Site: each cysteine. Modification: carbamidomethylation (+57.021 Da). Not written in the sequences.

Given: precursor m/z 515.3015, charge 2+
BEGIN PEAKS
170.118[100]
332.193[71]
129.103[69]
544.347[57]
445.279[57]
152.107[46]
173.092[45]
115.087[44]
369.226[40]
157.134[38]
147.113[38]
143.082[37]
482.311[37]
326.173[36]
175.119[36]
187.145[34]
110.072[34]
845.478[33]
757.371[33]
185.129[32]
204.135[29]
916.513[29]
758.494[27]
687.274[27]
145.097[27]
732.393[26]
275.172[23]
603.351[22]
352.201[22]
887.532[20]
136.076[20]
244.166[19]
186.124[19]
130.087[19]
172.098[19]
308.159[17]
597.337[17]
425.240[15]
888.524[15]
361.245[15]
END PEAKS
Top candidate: IALENQK[+86.0368]K
Match confidence: fairly confident
Modifications: hydroxyisobutyrylation on K7
Chemical formula: C45H80N12O15
Backbone bonds with an ion: 6 of 7
From protein: Syntaxin-4 (Stx4, P70452)
Species: Mus musculus
Peaks accounted for: 129.103 y1-H2O | 130.087 y1-NH3 | 147.113 y1 | 157.134 a2 | 185.129 b2 | 361.245 y2 | 603.351 y4 | 732.393 y5 | 845.478 y6 | 916.513 y7

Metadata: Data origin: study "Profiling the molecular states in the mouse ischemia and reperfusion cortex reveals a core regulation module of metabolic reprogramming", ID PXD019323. Taxon: Mus musculus. The protease used was trypsin. Which instrument and fragmentation? Q Exactive Plus and HCD.